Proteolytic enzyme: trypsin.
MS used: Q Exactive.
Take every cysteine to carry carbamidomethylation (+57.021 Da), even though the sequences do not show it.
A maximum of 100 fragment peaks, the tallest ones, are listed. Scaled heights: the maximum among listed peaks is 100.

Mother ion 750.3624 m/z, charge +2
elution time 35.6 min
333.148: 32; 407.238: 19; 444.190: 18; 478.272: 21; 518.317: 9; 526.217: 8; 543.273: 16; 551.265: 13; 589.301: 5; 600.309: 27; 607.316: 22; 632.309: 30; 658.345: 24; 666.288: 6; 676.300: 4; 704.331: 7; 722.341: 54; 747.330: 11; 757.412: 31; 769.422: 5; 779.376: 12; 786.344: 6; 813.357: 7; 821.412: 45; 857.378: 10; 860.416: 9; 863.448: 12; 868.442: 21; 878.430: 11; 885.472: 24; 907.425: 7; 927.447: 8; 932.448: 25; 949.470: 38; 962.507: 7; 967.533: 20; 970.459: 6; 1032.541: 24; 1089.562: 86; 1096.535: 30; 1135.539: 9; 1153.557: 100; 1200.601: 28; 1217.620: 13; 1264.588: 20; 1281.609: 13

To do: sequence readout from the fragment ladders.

Precursor m/z 750.3624, charge 2+, neutral mass 1498.710 Da.

y series (read from the C-terminus; start 19.018, water plus a proton):
y 407.238: +388.220 = a gap (residues unknown)
y 478.272: +71.034 = A
y 607.316: +129.044 = E
y 722.341: +115.025 = D
y 821.412: +99.071 = V
y 949.470: +128.058 = Q
y 1096.535: +147.065 = F
y 1153.557: +57.022 = G
y 1281.609: +128.052 = Q
Interval from the last y ion to the full peptide (MH+): 218.11 = a gap consistent with A + F

Sequence with mass gaps: (218.11 Da)QGFQVDEA(388.220 Da).

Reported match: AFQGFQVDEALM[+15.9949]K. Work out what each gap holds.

The gap of 218.11 is AF, calculated 218.106.
The gap of 388.220 is LM[+15.9949]K, calculated 388.214.
Peptide mass: 1498.713 Da (calculated).

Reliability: 0.90
Ions assigned: {"407.238": "y3", "478.272": "y4", "607.316": "y5", "722.341": "y6", "821.412": "y7", "949.470": "y8", "1096.535": "y9", "1153.557": "y10", "1281.609": "y11", "551.265": "b5", "589.301": "y5-H2O", "658.345": "y6-CH4SO", "704.331": "y6-H2O", "757.412": "y7-CH4SO", "885.472": "y8-CH4SO", "932.448": "y8-NH3", "1032.541": "y9-CH4SO", "1089.562": "y10-CH4SO", "1135.539": "y10-H2O", "1217.620": "y11-CH4SO", "1264.588": "y11-NH3", "632.309": "y11-H2O++"}